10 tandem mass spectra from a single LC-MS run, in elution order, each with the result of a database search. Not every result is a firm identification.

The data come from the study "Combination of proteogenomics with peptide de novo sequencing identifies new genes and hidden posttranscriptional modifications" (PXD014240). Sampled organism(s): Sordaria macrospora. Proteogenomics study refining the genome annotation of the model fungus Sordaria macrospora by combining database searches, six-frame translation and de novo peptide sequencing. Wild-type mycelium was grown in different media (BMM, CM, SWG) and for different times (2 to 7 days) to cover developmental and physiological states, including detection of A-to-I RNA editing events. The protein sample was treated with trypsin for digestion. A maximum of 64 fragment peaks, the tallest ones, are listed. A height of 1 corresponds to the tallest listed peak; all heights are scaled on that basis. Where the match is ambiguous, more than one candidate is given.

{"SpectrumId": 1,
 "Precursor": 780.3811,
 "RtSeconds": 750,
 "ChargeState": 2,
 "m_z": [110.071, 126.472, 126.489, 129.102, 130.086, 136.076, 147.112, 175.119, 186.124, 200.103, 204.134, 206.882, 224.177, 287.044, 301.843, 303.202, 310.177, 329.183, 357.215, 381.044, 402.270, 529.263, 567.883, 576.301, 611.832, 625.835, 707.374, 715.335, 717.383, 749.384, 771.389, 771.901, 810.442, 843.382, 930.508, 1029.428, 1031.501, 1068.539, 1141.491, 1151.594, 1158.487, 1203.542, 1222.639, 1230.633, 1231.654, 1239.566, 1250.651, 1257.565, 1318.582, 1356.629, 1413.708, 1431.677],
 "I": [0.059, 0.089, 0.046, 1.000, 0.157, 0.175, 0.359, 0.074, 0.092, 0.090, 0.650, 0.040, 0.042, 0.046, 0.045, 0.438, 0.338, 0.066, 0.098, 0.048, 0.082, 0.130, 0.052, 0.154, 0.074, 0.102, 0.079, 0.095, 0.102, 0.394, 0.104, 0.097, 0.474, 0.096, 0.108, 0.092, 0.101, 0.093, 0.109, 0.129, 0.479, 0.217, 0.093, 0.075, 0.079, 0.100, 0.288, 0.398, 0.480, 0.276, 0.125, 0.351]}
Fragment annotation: y1+ = 147.11, y2+ = 204.13, y3+ = 303.20, y4+ = 402.27, y7+ = 717.38, y10+ = 1031.50, y12+ = 1203.54, y13+ = 1318.58, y14+ = 1431.68, b3+ = 357.22, b5+ = 529.26, b7+ = 715.34, b8+ = 843.38, b10+ = 1029.43, b11+ = 1158.49, b12+ = 1257.57, b13+ = 1356.63, y1-H2O+ = 129.10, y1-NH3+ = 130.09, y2-H2O+ = 186.12, b2-H2O+ = 224.18, b12-H2O+ = 1239.57, prec-H2O++ = 771.39
Plausible peptides:
- KLDGN[Deamidated]GEQGEEVVGK [0.98]
Elemental formula: C64H106N18O27
Precursor mass error: +0.1 ppm
Bonds covered: 11 of 14
Source protein: 5',5'''-P-1,P-4-tetraphosphate phosphorylase 2 (SMACR_12879, A0A8S8ZGK1)
Measured neutral mass: 1558.748 Da

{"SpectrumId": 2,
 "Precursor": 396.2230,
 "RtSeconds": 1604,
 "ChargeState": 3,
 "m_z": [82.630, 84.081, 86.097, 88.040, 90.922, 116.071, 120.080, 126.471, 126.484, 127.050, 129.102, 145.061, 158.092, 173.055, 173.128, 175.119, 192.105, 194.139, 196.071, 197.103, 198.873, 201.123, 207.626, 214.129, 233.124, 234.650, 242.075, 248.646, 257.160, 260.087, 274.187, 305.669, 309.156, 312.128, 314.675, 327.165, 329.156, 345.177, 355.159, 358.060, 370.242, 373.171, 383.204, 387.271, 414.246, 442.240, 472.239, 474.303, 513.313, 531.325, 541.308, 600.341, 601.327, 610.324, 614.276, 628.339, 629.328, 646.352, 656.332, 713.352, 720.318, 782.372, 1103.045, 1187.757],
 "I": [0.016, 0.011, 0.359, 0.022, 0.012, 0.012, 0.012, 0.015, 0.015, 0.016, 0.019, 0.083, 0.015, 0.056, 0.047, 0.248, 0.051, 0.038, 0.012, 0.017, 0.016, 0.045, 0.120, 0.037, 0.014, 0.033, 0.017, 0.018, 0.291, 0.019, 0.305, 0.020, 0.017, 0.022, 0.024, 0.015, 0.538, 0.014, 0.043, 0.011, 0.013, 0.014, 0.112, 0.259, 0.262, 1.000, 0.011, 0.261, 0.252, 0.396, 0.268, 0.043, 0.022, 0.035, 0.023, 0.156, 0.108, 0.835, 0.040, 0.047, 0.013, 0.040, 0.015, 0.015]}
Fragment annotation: y1+ = 175.12, y2+ = 274.19, y3+ = 387.27, y3++ = 194.14, y4+ = 474.30, y5+ = 531.33, y6+ = 646.35, b2+ = 214.13, b3+ = 329.16, b4+ = 442.24, b5+ = 541.31, b6+ = 656.33, b7+ = 713.35, y1-NH3+ = 158.09, y2-NH3+ = 257.16, y3-NH3+ = 370.24, y5-H2O+ = 513.31, y6-H2O+ = 628.34, y6-NH3+ = 629.33, y6-H2O++ = 314.68, b2-NH3+ = 197.10, b3-NH3+ = 312.13, b8-H2O+ = 782.37, a4+ = 414.25, GS-H2O internal = 127.05, GS internal = 145.06, N[Deamidated]G internal = 173.06, SL-CO internal = 173.13, SL internal = 201.12, N[Deamidated]GS-H2O internal = 242.08, N[Deamidated]GS internal = 260.09, N[Deamidated]GSL internal = 373.17, immonium L/I = 86.10, immonium D = 88.04
Plausible peptides:
- GRDLVN[Deamidated]GSLVR [0.99]
Elemental formula: C49H87N17O17
Precursor mass error: +0.5 ppm
Bonds covered: 9 of 10
Measured neutral mass: 1185.647 Da

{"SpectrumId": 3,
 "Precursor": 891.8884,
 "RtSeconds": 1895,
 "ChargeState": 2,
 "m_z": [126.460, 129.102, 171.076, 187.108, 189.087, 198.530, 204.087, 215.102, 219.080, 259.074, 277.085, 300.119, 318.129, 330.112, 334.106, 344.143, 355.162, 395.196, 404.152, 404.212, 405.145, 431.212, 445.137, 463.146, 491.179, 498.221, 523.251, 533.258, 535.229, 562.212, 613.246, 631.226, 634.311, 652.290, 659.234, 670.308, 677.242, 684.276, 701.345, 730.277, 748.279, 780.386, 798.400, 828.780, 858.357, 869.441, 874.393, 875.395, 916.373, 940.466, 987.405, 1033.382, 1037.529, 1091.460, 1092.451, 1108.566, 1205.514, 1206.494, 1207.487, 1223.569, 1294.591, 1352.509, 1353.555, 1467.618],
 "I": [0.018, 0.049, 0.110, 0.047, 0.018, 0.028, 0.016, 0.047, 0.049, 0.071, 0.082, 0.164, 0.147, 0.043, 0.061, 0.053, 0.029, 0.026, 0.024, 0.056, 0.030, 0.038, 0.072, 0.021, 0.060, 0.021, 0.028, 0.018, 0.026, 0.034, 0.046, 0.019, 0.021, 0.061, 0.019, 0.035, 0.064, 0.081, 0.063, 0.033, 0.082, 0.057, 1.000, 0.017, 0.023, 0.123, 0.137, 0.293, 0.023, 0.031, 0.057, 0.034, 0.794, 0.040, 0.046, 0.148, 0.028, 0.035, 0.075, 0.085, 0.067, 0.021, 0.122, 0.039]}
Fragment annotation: y5+ = 535.23, y8+ = 874.39, y11+ = 1205.51, b2+ = 189.09, b3+ = 318.13, b4+ = 431.21, y1-H2O+ = 129.10, b2-H2O+ = 171.08, b3-H2O+ = 300.12
Plausible peptides:
- STEIFDSEPNQSADDK [0.70]
Measured neutral mass: 1781.762 Da

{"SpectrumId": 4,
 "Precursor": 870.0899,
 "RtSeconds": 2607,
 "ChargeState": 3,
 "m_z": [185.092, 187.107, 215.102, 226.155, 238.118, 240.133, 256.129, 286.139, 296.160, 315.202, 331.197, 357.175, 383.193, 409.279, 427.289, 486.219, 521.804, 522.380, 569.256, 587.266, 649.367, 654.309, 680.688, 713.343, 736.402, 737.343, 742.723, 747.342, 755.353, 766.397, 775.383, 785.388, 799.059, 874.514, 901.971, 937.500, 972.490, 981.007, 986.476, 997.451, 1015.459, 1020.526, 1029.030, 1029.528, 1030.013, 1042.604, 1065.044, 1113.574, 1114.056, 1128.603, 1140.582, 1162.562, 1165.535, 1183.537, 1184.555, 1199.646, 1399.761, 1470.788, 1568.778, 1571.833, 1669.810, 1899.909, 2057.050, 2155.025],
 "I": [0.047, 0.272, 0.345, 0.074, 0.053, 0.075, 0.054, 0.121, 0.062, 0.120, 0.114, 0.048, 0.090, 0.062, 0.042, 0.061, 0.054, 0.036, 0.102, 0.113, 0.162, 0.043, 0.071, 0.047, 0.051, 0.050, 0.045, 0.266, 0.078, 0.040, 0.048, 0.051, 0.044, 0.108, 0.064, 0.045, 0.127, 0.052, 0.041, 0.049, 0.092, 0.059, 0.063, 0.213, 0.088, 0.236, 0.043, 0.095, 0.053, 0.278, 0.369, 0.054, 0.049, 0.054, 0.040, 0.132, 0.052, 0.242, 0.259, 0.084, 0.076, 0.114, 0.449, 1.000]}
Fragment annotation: y3+ = 315.20, y7+ = 747.34, y9+ = 972.49, y11+ = 1140.58, y15+ = 1568.78, y16+ = 1669.81, y18+ = 1899.91, y21+ = 2155.03, b2+ = 215.10, b3+ = 286.14, b4+ = 383.19, y7-H3PO4+ = 649.37, y9-H3PO4+ = 874.51, y11-H3PO4+ = 1042.60, y11-H3PO4++ = 521.80, y15-H3PO4+ = 1470.79, y16-H3PO4+ = 1571.83, y21-H3PO4+ = 2057.05, y21-H3PO4++ = 1029.03, a2+ = 187.11, PS internal = 185.09, PK internal = 226.16, APS-H2O internal = 238.12, APA internal = 240.13, APS internal = 256.13, PSAT internal = 357.18, PSATE internal = 486.22, PSATET internal = 587.27
Plausible peptides:
- DVAPAPSATETPTTEPAPKPPAS[Phospho]PAK [0.85]
Elemental formula: C111H179N28O42P
Precursor mass error: +0.4 ppm
Bonds covered: 11 of 25
Source protein: Uncharacterized protein (SMACR_08133, A0A8S8ZDZ7)
Measured neutral mass: 2607.248 Da

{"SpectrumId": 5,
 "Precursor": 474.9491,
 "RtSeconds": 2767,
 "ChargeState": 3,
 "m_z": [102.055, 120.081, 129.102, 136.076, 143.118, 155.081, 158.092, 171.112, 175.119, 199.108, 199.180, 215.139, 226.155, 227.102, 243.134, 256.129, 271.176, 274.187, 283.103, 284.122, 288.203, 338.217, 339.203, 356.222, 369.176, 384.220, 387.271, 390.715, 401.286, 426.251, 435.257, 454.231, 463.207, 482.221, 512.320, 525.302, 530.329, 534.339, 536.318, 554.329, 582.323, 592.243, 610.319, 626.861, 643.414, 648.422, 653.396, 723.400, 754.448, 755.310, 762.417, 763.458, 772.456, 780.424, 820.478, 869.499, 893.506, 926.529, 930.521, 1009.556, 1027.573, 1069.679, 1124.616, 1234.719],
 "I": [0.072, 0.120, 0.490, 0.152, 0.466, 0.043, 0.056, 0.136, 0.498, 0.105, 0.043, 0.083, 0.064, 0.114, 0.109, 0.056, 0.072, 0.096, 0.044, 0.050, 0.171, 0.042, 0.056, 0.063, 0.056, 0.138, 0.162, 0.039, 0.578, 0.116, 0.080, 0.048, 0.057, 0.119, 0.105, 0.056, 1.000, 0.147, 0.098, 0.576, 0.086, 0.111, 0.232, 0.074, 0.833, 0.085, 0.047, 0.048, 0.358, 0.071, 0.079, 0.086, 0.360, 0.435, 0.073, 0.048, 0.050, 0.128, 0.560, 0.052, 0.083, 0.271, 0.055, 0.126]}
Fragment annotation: y1+ = 175.12, y2+ = 288.20, y3+ = 401.29, y4+ = 530.33, y5+ = 643.41, y6+ = 772.46, y7+ = 869.50, y7++ = 435.26, y8+ = 926.53, y9+ = 1027.57, y11++ = 626.86, b2+ = 171.11, b6+ = 554.33, b8+ = 780.42, b8++ = 390.72, b9+ = 893.51, y1-NH3+ = 158.09, y2-NH3+ = 271.18, y4-H2O+ = 512.32, y6-H2O+ = 754.45, y7-H2O++ = 426.25, y11-H2O+ = 1234.72, b6-H2O+ = 536.32, b8-H2O+ = 762.42, a2+ = 143.12, GP internal = 155.08, PT internal = 199.11, EL-CO internal = 215.14, KP internal = 226.16, PE internal = 227.10, EL internal = 243.13, PTG internal = 256.13, GPE internal = 284.12, PTGPE internal = 482.22, immonium E = 102.06
Plausible peptides:
- GLKPTGPELELIR [0.99]
Elemental formula: C64H111N17O19
Precursor mass error: +0.9 ppm
Bonds covered: 10 of 12
Source protein: Phosphotransferase (SMACR_05818, A0A8S8ZJH6)
Measured neutral mass: 1421.825 Da

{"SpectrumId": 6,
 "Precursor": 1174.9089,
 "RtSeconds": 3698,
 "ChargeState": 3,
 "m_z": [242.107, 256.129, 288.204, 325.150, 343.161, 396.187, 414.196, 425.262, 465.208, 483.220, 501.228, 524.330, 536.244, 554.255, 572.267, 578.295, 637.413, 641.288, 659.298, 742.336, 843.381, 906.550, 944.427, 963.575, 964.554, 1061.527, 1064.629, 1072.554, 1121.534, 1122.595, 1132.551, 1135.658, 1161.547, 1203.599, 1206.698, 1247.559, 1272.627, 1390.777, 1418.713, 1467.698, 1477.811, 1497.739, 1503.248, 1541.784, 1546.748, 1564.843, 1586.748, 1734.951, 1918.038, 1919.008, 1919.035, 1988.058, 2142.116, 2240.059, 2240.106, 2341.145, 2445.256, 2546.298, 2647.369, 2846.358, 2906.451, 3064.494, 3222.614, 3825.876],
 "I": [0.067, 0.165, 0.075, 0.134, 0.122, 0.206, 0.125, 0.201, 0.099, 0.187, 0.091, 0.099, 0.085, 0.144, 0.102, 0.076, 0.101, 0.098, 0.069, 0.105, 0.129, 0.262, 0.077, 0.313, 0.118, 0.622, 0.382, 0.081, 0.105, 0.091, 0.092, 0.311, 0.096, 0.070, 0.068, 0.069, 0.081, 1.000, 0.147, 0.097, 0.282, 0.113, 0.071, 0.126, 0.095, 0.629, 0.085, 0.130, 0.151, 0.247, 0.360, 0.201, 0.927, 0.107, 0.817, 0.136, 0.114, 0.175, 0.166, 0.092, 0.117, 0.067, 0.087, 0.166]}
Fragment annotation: y2+ = 288.20, y3+ = 425.26, y4+ = 524.33, y5+ = 637.41, y8+ = 906.55, y9+ = 963.58, y10+ = 1064.63, y11+ = 1135.66, y12+ = 1206.70, y14+ = 1390.78, y15+ = 1477.81, y16+ = 1564.84, y18+ = 1734.95, y20+ = 1919.04, y23+ = 2240.11, y24+ = 2341.15, y21-H3PO4+ = 1988.06, y23-H3PO4+ = 2142.12, y26-H3PO4+ = 2445.26, y27-H3PO4+ = 2546.30, y28-H3PO4+ = 2647.37, y35-H3PO4+ = 3222.61, b3-H2O+ = 256.13, b4-H2O+ = 343.16, b5-H2O+ = 414.20, b6-H2O+ = 501.23, b7-H2O+ = 572.27, b8-H2O+ = 659.30
Plausible peptides:
- TTASASASTTTTTTPGS[Phospho]PSGISSPSAATGPTALVHIR [0.95]
Elemental formula: C143H241N42O59P
Precursor mass error: +4.6 ppm
Bonds covered: 16 of 36
Source protein: Ubiquitin-like domain-containing protein (SMACR_02336, A0A8S8ZYD1)
Measured neutral mass: 3521.705 Da

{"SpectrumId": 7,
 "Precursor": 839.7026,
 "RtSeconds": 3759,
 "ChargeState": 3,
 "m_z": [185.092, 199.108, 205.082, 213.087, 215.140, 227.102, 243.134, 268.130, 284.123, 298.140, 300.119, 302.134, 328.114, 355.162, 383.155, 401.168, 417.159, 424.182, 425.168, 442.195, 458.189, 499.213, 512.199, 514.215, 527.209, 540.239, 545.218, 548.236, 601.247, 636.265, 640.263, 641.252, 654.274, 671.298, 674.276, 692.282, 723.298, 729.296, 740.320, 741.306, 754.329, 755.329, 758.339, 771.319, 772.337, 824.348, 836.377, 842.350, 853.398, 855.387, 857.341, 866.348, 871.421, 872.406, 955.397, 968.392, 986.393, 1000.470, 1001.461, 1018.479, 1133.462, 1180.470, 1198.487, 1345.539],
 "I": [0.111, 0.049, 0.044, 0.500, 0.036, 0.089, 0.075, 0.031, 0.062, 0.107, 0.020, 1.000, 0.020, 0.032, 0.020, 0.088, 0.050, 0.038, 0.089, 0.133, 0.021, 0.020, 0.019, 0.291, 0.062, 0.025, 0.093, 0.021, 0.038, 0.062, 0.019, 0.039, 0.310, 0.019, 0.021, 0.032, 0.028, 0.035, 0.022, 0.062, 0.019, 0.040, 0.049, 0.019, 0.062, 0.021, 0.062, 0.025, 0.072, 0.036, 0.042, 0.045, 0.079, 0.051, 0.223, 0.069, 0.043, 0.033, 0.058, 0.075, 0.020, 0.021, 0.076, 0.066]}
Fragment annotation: y2+ = 205.08, y3+ = 302.13, y4+ = 417.16, y5+ = 514.22, y6+ = 601.25, y8+ = 729.30, y10+ = 955.40, b2+ = 243.13, b6+ = 671.30, b7+ = 772.34, b8+ = 871.42, b9+ = 1018.48, y3-H2O+ = 284.12, y7-H2O+ = 640.26, b6-NH3+ = 654.27, b7-H2O+ = 754.33, b7-NH3+ = 755.33, b8-H2O+ = 853.40, b9-H2O+ = 1000.47, b9-NH3+ = 1001.46, a2+ = 215.14, SP internal = 185.09, PT internal = 199.11, PD internal = 213.09, PE internal = 227.10, PEA internal = 298.14, SPD internal = 300.12, DPD internal = 328.11, PEAG internal = 355.16, PTSD internal = 401.17, PDPD internal = 425.17, PEAGS internal = 442.20, PTSDG internal = 458.19, PTSDGS internal = 545.22
Plausible peptides:
- IEANQDTVFPTSDGSPEAGSPDPDA [0.99]
Elemental formula: C105H157N27O45
Precursor mass error: +1.3 ppm
Bonds covered: 12 of 24
Source protein: Peptidase A1 domain-containing protein (SMACR_07843, A0A8S8ZLD4)
Measured neutral mass: 2516.086 Da

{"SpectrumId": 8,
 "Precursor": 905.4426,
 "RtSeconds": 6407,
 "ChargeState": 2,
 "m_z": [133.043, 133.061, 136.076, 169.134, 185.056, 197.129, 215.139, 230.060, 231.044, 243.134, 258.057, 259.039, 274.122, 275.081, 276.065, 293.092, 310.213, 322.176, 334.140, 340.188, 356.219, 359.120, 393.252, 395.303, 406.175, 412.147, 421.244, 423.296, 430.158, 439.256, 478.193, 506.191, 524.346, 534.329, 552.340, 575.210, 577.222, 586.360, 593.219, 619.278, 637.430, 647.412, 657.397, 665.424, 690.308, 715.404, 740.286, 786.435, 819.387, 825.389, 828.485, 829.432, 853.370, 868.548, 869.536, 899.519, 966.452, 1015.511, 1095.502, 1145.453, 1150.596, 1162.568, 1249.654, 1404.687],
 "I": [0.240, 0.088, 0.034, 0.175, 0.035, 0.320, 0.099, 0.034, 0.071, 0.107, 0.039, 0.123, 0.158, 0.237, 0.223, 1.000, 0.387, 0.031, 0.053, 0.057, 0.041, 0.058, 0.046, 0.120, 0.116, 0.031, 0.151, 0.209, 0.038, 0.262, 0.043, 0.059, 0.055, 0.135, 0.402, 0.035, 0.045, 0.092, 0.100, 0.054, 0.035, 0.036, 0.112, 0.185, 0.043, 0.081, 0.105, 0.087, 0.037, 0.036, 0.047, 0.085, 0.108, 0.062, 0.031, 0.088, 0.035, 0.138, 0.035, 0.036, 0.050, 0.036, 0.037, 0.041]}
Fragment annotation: y1+ = 133.06, y2+ = 293.09, y3+ = 406.18, y10+ = 1145.45, b2+ = 243.13, b3+ = 340.19, b4+ = 439.26, b5+ = 552.34, b6+ = 665.42, b7+ = 828.49, b8+ = 899.52, b13+ = 1404.69, y2-H2O+ = 275.08, y2-NH3+ = 276.07, b3-H2O+ = 322.18, b4-H2O+ = 421.24, b5-H2O+ = 534.33, b6-H2O+ = 647.41, a2+ = 215.14, a5+ = 524.35, a6+ = 637.43, PV-CO internal = 169.13, PV internal = 197.13, IC[Carbamidomethyl] internal = 274.12, IPV internal = 310.21, ADF internal = 334.14, GDAD internal = 359.12, IPVL internal = 423.30, PVLIY internal = 586.36, PVLIYA internal = 657.40, immonium C(cam) = 133.04, immonium Y = 136.08
Plausible peptides:
- EIPVLIYAGDADFIC[Carbamidomethyl]N [0.99]
Elemental formula: C82H124N18O26S
Precursor mass error: +2.8 ppm
Bonds covered: 10 of 15
Source protein: Carboxypeptidase (SMACR_01911, A0A8S8ZX07)
Measured neutral mass: 1808.871 Da

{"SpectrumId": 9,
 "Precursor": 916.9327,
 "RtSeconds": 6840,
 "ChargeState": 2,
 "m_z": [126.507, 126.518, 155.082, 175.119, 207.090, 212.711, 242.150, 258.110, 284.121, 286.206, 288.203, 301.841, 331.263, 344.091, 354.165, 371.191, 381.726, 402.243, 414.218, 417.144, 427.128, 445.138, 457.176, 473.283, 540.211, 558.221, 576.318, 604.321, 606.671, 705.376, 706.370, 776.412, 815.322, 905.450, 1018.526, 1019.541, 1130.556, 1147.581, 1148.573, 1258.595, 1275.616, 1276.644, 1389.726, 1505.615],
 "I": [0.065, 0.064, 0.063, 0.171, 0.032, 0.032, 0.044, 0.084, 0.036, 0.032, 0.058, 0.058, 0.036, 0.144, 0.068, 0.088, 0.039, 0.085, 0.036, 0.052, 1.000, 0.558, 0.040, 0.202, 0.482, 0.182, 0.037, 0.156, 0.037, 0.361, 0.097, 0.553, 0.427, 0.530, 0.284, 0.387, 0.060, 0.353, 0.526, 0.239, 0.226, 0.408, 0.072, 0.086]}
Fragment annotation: y1+ = 175.12, y2+ = 288.20, y3+ = 402.24, y4+ = 473.28, y5+ = 604.32, y6+ = 705.38, y7+ = 776.41, y8+ = 905.45, y9+ = 1018.53, y10+ = 1147.58, y11+ = 1275.62, b3+ = 344.09, b4+ = 445.14, b5+ = 558.22, b7+ = 815.32, y10-NH3+ = 1130.56, y11-NH3+ = 1258.60, b4-H2O+ = 427.13, b5-H2O+ = 540.21, a4+ = 417.14, LQ internal = 242.15, QE internal = 258.11, LQE internal = 371.19
Plausible peptides:
- C[Pyro-carbamidomethyl]EATLQELEATMANLR [0.70]
Measured neutral mass: 1831.851 Da

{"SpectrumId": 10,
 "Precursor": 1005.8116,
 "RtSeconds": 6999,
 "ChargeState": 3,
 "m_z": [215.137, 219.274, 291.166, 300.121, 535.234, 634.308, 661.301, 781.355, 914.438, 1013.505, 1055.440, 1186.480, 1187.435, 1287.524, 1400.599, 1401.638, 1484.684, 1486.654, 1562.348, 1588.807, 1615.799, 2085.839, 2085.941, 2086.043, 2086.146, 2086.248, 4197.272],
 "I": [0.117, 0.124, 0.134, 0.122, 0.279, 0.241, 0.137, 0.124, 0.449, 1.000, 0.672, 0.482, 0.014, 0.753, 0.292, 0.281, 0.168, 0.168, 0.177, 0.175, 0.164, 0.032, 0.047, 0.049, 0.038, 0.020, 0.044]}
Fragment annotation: y3+ = 291.17, y5+ = 535.23, y6+ = 634.31, y7+ = 781.36, y9+ = 1055.44, y10+ = 1186.48, y11+ = 1287.52, y12+ = 1400.60, b6+ = 661.30, b9+ = 914.44, b10+ = 1013.51, b16+ = 1615.80, b15-H2O+ = 1484.68, TI internal = 215.14
Plausible peptides:
- MPN[Deamidated]GIFGPVVTTDATILTMC[Carbamidomethyl]NFVEDSGK [0.80]
Measured neutral mass: 3014.413 Da